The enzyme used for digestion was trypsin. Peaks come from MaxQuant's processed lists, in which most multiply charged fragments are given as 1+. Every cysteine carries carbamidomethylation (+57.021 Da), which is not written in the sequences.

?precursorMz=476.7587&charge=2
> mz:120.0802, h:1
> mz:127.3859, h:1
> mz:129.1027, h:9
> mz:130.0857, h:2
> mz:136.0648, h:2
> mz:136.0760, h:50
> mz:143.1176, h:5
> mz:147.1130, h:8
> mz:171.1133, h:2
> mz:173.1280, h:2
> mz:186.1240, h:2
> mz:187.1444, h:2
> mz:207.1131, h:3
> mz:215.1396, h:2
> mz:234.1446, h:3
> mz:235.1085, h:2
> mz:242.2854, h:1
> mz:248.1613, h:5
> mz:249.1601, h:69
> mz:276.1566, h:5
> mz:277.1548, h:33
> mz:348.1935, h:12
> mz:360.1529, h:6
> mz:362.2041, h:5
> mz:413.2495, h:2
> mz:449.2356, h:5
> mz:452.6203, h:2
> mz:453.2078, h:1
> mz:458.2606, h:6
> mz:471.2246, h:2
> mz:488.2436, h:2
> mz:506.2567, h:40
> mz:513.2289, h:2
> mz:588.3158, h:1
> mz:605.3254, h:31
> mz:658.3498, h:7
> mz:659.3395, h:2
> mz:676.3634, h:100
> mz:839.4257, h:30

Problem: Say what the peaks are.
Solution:
  147.1130 y1 +K
  248.1613 y2 +T
  362.2041 y3 +N
  449.2356 y4 +S
  506.2567 y5 +G
  605.3254 y6 +V
  676.3634 y7 +A
  839.4257 y8 +Y
  277.1548 b2 +LY
  348.1935 b3 +A
  129.1027 y1-H2O
  130.0857 y1-NH3
  488.2436 y5-H2O
  658.3498 y7-H2O
  659.3395 y7-NH3
  249.1601 a2
  143.1176 internal-AV-CO
  171.1133 internal-AV
  207.1131 internal-YA-CO
  235.1085 internal-YA
  360.1529 internal-GSNT
  136.0760 imm. Y

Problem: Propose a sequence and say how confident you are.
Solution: {"LYAVGSNTK": "99%"}

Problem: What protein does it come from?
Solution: WD repeat-containing protein 47 isoform X1 (LOC118269030, A0A9R0E7G7, Spodoptera frugiperda), residues 609 to 617 (shared; other genes: 3).

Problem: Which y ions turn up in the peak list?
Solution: y1, y2, y3, y4, y5, y6, y7 and y8.

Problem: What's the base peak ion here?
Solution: The peak at m/z 676.3634 is assigned to y7, which represents the last 7 residues (AVGSNTK), charge 1+.

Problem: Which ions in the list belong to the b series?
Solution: b2 and b3.